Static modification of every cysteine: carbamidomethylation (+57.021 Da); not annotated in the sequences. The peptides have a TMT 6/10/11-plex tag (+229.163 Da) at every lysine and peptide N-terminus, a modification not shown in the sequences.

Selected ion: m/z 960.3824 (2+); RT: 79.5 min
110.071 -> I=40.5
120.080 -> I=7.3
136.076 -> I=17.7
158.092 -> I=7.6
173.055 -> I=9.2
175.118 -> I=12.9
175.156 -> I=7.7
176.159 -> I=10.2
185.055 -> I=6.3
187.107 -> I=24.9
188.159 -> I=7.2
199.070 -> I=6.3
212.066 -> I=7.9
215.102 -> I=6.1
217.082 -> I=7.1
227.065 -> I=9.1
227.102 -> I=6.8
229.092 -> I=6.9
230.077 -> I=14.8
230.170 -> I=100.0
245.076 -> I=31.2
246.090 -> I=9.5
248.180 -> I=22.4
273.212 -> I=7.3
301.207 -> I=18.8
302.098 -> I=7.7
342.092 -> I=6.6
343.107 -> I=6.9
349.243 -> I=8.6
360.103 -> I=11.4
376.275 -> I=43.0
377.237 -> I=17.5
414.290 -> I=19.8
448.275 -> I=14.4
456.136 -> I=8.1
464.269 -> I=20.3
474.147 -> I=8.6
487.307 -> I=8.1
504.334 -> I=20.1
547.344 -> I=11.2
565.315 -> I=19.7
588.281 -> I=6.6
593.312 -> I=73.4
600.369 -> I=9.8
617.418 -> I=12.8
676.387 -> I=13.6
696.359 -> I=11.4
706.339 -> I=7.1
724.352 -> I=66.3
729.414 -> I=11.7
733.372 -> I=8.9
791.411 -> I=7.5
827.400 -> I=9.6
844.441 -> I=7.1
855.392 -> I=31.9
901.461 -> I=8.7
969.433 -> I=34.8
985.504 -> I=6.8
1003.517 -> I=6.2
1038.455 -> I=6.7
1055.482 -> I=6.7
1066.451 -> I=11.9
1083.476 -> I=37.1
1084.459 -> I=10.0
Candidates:
- FSEMMNNMGGDEDVD (confidence 0.99)
PTMs: only the fixed ones; Calculated mass: 1918.7586 Da; Mass error: -4.4 ppm; Share of listed intensity explained: 50%; Backbone bonds with an ion: 7 of 14; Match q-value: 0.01; Source protein: Prostaglandin E synthase 3 (PTGES3, Q15185); Protein positions: 123-137; Taxon: Homo sapiens; Specificity: one end was not made by the enzyme; Order not fixed by the main ion series: M8-D15
What each peak is: 120.080 immonium F | 215.102 y2-H2O | 230.077 int(GGD) | 230.170 cleaved tag | 246.090 int(MGG) | 302.098 int(GDE) | 342.092 int(DED-H2O) | 349.243 a1 | 360.103 int(DED) | 377.237 b1 | 464.269 b2 | 565.315 a3 | 593.312 b3 | 696.359 a4 | 706.339 b4-H2O | 724.352 b4 | 827.400 a5 | 855.392 b5 | 969.433 b6 | 1055.482 a7 | 1066.451 b7-NH3 | 1083.476 b7

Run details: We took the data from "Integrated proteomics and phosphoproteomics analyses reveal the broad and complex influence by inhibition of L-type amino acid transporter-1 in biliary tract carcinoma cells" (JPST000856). Biological source: Homo sapiens. Digestion was done with trypsin. Mass spectrometer: Q Exactive.